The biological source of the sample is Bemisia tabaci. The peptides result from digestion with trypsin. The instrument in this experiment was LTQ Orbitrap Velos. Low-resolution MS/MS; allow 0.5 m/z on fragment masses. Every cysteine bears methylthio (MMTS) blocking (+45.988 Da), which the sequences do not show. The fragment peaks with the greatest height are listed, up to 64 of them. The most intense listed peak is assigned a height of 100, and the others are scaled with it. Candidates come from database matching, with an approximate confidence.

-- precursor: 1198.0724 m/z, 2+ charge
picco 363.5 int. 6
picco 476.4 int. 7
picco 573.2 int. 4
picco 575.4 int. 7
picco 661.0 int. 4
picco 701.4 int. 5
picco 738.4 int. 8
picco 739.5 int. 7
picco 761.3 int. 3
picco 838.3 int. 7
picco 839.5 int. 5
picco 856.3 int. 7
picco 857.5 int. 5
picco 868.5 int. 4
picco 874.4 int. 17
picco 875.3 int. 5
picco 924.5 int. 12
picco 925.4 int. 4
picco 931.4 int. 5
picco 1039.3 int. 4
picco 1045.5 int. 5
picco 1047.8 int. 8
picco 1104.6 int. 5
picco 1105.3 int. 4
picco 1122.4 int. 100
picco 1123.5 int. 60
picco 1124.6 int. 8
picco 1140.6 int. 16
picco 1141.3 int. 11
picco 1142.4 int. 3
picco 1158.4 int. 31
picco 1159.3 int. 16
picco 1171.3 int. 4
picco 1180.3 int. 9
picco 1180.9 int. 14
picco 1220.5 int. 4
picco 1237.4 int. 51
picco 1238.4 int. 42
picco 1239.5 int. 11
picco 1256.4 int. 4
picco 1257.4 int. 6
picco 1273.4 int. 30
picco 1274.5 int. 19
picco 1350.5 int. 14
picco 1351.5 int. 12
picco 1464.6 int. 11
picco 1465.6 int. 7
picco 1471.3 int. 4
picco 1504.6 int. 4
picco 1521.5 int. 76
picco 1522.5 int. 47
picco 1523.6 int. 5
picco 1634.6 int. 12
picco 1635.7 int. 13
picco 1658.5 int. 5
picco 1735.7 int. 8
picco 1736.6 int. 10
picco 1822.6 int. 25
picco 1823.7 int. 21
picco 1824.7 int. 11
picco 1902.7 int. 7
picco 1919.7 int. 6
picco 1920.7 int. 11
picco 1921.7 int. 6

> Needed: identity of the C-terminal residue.
Residue: arginine (R).

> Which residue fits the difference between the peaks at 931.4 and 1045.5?
Peak-to-peak difference 114.1; matches asparagine (N), residue mass 114.0.

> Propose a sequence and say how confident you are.
DWGDVSTLGNLDPTGEYVISTR, 99%

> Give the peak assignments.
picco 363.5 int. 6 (?)
picco 476.4 int. 7 (y4)
picco 573.2 int. 4 (b5)
picco 575.4 int. 7 (y5)
picco 661.0 int. 4 (?)
picco 701.4 int. 5 (?)
picco 738.4 int. 8 (y6)
picco 739.5 int. 7 (?)
picco 761.3 int. 3 (?)
picco 838.3 int. 7 (?)
picco 839.5 int. 5 (?)
picco 856.3 int. 7 (b8-H2O)
picco 857.5 int. 5 (?)
picco 868.5 int. 4 (y16^2+)
picco 874.4 int. 17 (b8)
picco 875.3 int. 5 (b8 isotope)
picco 924.5 int. 12 (y8)
picco 925.4 int. 4 (y8 isotope)
picco 931.4 int. 5 (b9)
picco 1039.3 int. 4 (?)
picco 1045.5 int. 5 (b10)
picco 1047.8 int. 8 (?)
picco 1104.6 int. 5 (?)
picco 1105.3 int. 4 (y10-NH3)
picco 1122.4 int. 100 (y10)
picco 1123.5 int. 60 (y10 isotope)
picco 1124.6 int. 8 (?)
picco 1140.6 int. 16 (y21^2+)
picco 1141.3 int. 11 (b11-NH3)
picco 1142.4 int. 3 (b11-NH3 isotope)
picco 1158.4 int. 31 (b11)
picco 1159.3 int. 16 (b11 isotope)
picco 1171.3 int. 4 (?)
picco 1180.3 int. 9 (?)
picco 1180.9 int. 14 (?)
picco 1220.5 int. 4 (y11-NH3)
picco 1237.4 int. 51 (y11)
picco 1238.4 int. 42 (y11 isotope)
picco 1239.5 int. 11 (?)
picco 1256.4 int. 4 (b12-NH3)
picco 1257.4 int. 6 (?)
picco 1273.4 int. 30 (b12)
picco 1274.5 int. 19 (b12 isotope)
picco 1350.5 int. 14 (y12)
picco 1351.5 int. 12 (y12 isotope)
picco 1464.6 int. 11 (y13)
picco 1465.6 int. 7 (y13 isotope)
picco 1471.3 int. 4 (b14)
picco 1504.6 int. 4 (y14-NH3)
picco 1521.5 int. 76 (y14)
picco 1522.5 int. 47 (y14 isotope)
picco 1523.6 int. 5 (?)
picco 1634.6 int. 12 (y15)
picco 1635.7 int. 13 (y15 isotope)
picco 1658.5 int. 5 (?)
picco 1735.7 int. 8 (y16)
picco 1736.6 int. 10 (y16 isotope)
picco 1822.6 int. 25 (y17)
picco 1823.7 int. 21 (y17 isotope)
picco 1824.7 int. 11 (?)
picco 1902.7 int. 7 (b18-NH3)
picco 1919.7 int. 6 (b18)
picco 1920.7 int. 11 (?)
picco 1921.7 int. 6 (?)

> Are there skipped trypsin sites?
Count: 0.

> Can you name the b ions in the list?
b5, b8, b9, b10, b11, b12, b14 and b18.